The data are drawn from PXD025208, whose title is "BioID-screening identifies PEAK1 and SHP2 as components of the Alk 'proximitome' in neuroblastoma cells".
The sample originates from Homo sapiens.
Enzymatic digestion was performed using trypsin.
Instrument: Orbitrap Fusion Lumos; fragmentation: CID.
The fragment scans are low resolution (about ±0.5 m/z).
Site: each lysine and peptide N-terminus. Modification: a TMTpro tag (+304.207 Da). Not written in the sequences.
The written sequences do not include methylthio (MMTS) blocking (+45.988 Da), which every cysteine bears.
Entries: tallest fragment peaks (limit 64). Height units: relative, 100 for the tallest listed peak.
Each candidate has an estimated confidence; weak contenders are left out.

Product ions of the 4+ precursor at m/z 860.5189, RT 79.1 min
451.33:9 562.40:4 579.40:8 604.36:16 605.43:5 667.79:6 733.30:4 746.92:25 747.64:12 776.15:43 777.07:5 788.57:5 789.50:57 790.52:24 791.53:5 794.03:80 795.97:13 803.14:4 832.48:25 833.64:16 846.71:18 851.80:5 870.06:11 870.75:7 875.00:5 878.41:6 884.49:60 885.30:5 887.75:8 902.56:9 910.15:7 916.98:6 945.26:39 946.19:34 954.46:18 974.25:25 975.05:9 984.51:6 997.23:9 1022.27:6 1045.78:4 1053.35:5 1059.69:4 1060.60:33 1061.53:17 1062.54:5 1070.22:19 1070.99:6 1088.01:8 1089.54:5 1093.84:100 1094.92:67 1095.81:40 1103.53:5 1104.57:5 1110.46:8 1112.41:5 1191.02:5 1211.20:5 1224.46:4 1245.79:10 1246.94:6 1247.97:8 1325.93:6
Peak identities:
m/z 451.33: y_1+ +K
m/z 579.40: y_2+ +Q
m/z 789.50: y_4+ +PI
m/z 902.56: y_5+ +L
m/z 776.15: y_8++ +SEK
m/z 974.25: y_12++
m/z 794.03: y_13+++ +K
m/z 1247.97: y_14++ +D
m/z 870.06: y_15+++ +L
m/z 604.36: b_3+ +ALD
m/z 832.48: b_5+ +ID
m/z 1060.60: b_7+ +LD
m/z 746.92: b_8++ +K
m/z 795.97: b_9++ +P
m/z 887.75: b_11++ +LA
m/z 945.26: b_12++ +D
m/z 846.71: b_15+++ +SEK
m/z 1325.93: b_16++ +L
m/z 884.49: b_16+++
m/z 954.46: b_18+++ +PI
m/z 997.23: b_19+++ +Q
m/z 562.40: y_2-NH3+
m/z 605.43: b_3+ M+1
m/z 790.52: y_4+ M+1
m/z 833.64: b_5+ M+1
m/z 1061.53: b_7+ M+1
Rank 1: ALDIDLDKPLADSEKLPIQK (0.99)
Molecular formula: C131[13C]28H268N28[15N]8O45; Theoretical neutral mass: 3438.0491 Da; Precursor mass error: -0.8 ppm; From protein: AP-3 complex subunit delta-1 (AP3D1, O14617); Organism: Homo sapiens